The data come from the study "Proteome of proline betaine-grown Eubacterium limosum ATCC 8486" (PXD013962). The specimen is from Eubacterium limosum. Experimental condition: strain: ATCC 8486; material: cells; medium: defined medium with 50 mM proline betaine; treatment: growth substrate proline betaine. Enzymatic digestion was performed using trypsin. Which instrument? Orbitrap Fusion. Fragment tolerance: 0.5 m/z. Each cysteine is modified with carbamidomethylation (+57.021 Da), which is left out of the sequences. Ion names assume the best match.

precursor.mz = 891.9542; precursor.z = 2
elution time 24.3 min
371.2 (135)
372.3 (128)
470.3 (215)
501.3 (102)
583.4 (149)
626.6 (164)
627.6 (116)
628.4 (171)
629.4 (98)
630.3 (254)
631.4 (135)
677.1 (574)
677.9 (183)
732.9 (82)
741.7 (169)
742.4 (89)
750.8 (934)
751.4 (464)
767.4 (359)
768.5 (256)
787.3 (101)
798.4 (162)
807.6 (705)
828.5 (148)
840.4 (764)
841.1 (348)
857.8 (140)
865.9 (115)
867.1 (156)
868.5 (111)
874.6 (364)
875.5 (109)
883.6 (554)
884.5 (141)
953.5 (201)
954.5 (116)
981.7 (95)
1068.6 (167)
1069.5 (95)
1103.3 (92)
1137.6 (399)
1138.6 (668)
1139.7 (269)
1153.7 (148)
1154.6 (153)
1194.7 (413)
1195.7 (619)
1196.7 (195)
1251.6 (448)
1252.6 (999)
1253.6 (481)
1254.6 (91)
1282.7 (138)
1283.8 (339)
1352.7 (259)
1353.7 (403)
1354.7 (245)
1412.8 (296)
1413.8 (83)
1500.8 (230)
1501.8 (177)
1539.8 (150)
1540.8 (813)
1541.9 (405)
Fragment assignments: y15(2+) 750.8 | y14(2+) 677.1 | y13 1251.6 | y12 1194.7 | y11 1137.6 | y7 767.4 | y14 1352.7 | y6 630.3 | y9 953.5 | b7-H2O 628.4 | b16 1539.8 | b12 1153.7 | b13 1282.7 | y6+i 631.4 | y9+i 954.5 | y5 501.3
Sequence: GIIFTGGPSSVHEEGAPK
Certainty: firm
Other contenders: none
PTMs: none; Monoisotopic mass: 1781.8948 Da; Cleavages seen: 10 of 17; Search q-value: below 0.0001